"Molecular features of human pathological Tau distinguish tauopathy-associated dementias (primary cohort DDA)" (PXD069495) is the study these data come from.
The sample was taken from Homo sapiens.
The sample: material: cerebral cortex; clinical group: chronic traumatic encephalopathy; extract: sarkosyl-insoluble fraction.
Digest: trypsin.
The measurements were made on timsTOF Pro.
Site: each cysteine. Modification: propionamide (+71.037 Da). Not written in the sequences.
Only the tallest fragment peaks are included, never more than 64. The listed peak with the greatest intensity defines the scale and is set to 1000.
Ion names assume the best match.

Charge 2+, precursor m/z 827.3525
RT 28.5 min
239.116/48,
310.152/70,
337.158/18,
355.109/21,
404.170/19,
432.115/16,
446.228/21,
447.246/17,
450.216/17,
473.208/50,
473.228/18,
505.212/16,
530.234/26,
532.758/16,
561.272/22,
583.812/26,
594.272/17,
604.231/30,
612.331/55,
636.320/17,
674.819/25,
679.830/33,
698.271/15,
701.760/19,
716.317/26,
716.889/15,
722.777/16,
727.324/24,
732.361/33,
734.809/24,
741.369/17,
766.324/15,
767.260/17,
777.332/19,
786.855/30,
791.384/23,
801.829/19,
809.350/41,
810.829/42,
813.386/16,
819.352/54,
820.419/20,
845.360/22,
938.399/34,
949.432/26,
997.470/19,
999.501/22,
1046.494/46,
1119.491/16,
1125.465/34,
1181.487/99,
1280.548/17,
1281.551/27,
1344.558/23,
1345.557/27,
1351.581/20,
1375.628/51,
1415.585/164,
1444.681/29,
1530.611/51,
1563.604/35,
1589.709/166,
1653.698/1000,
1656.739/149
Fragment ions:
- 809.35: y7
- 938.40: y8 +E
- 1181.49: y10 +GW
- 1344.56: y11 +Y
- 1415.59: y12 +A
- 239.12: b2 +TH
- 310.15: b3 +A
- 473.21: b4 +Y
- 530.23: b5 +G
- 716.32: b6 +W
- 845.36: b7 +E
- 505.21: y4-NH3
- 1653.70: p
- 1345.56: y11 isotope
Assignment: THAYGWESEAAM[Oxidation]ER [0.90]
Molecular formula: C70H100N20O25S | Calculated mass: 1652.6889 Da | Precursor error: +0.9 ppm | Bonds covered: 6 of 13 | Residues whose order the peaks leave open: T1-H2, S8-R14